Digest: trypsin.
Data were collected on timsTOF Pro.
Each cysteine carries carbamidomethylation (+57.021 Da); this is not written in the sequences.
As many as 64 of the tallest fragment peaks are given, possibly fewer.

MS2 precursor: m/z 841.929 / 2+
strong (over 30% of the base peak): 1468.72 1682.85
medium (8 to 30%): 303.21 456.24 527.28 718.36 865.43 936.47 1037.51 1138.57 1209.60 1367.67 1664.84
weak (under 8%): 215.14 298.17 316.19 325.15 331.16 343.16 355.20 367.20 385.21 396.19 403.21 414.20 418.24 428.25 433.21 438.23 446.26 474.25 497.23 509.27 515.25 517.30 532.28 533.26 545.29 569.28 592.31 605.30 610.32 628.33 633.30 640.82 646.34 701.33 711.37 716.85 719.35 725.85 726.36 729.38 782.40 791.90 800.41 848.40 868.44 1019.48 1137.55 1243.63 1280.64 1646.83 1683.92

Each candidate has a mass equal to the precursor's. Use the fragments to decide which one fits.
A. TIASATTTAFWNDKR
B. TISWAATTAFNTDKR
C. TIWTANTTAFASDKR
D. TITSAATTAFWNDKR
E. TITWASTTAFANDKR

D, sequence TITSAATTAFWNDKR. Matched b and y ions stand at 12 for A, 5 for B, 4 for C, 20 for D and 7 for E.

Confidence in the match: 99%
Peak annotations: 303.21 (y2+) | 418.24 (y3+) | 532.28 (y4+) | 718.36 (y5+) | 865.43 (y6+) | 936.47 (y7+) | 1037.51 (y8+) | 1138.57 (y9+) | 1209.60 (y10+) | 605.30 (y10++) | 1280.64 (y11+) | 640.82 (y11++) | 1367.67 (y12+) | 1468.72 (y13+) | 215.14 (b2+) | 316.19 (b3+) | 403.21 (b4+) | 474.25 (b5+) | 545.29 (b6+) | 646.34 (b7+) | 701.33 (y5-NH3+) | 848.40 (y6-NH3+) | 725.85 (y13-H2O++) | 782.40 (y14-H2O++) | 298.17 (b3-H2O+) | 385.21 (b4-H2O+) | 456.24 (b5-H2O+) | 527.28 (b6-H2O+) | 628.33 (b7-H2O+) | 729.38 (b8-H2O+) | 800.41 (b9-H2O+) | 446.26 (a5+) | 517.30 (a6+) | 1682.85 (p+) | 331.16 (TSAA internal)